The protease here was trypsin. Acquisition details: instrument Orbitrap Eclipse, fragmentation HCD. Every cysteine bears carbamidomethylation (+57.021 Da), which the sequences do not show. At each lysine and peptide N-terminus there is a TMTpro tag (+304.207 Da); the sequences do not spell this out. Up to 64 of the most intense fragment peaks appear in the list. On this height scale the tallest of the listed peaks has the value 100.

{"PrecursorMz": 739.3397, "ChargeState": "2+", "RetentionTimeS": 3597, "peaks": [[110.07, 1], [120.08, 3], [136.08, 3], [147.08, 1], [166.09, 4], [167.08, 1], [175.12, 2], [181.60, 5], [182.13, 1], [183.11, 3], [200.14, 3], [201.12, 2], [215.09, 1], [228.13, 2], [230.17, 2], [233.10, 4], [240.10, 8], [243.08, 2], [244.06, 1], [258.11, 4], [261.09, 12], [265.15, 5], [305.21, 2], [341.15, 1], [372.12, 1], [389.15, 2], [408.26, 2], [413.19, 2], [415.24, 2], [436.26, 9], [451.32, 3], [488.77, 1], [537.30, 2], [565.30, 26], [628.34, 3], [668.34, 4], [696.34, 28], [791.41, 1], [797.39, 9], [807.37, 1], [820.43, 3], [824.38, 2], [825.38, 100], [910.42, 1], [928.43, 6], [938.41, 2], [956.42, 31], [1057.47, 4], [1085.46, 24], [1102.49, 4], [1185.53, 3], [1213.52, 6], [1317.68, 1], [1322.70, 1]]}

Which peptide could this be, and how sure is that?
MEMEMEQVF, probability 0.99

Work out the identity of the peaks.
120.08 -> imm F, 166.09 -> y(1), 200.14 -> int QV-CO, 228.13 -> int QV, 233.10 -> int EM-CO, 240.10 -> int EQ-H2O, 243.08 -> int EM-H2O, 258.11 -> int EQ, 261.09 -> int EM, 265.15 -> y(2), 305.21 -> cleaved tag, 389.15 -> int MEQ, 408.26 -> a(1), 436.26 -> b(1), 537.30 -> a(2), 565.30 -> b(2), 668.34 -> a(3), 696.34 -> b(3), 797.39 -> a(4), 807.37 -> b(4)-H2O, 825.38 -> b(4), 928.43 -> a(5), 938.41 -> b(5)-H2O, 956.42 -> b(5), 1057.47 -> a(6), 1085.46 -> b(6), 1185.53 -> a(7), 1213.52 -> b(7)